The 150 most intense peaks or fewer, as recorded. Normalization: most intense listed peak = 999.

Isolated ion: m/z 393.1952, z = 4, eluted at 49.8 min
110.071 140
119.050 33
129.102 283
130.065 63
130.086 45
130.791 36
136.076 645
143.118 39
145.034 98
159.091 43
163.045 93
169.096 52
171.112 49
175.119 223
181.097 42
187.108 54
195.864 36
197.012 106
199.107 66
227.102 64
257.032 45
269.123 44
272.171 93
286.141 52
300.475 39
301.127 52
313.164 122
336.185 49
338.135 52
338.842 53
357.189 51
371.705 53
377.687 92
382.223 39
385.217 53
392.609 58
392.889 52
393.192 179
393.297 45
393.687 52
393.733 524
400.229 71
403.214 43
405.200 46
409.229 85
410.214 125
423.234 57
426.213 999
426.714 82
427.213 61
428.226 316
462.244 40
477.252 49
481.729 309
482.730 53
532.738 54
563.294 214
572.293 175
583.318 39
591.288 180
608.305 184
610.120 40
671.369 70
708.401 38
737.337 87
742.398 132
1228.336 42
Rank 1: ERAAYQPEMYRR 99%
Formula: C67H104N22O20S; Explained intensity: 54%; Cleavages seen: 7 of 11; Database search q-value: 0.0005; Order taken from the database: E1-A3, M9-R11
Fragment annotation: 175.119 = y(1), 313.164 = y(4)^2, 377.687 = y(5)^2, 426.213 = y(6)^2, 405.200 = y(9)^3, 357.189 = b(3), 428.226 = b(4), 591.288 = b(5), 477.252 = y(3)-NH3, 737.337 = y(5)-NH3, 481.729 = y(7)-NH3^2, 269.123 = b(2)-NH3, 410.214 = b(4)-H2O, 400.229 = a(4), 563.294 = a(5), 393.192 = precursor^4, 199.107 = int. PE-CO, 227.102 = int. PE, 462.244 = int. RAAY, 136.076 = imm(Y), 426.714 = y(6)^2 13C, 427.213 = y(6)^2 13C2

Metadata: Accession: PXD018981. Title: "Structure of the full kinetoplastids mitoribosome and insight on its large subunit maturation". Species listed for the study: Leishmania tarentolae and Trypanosoma cruzi cruzi. For digestion, trypsin was used. MS instrument: Q Exactive.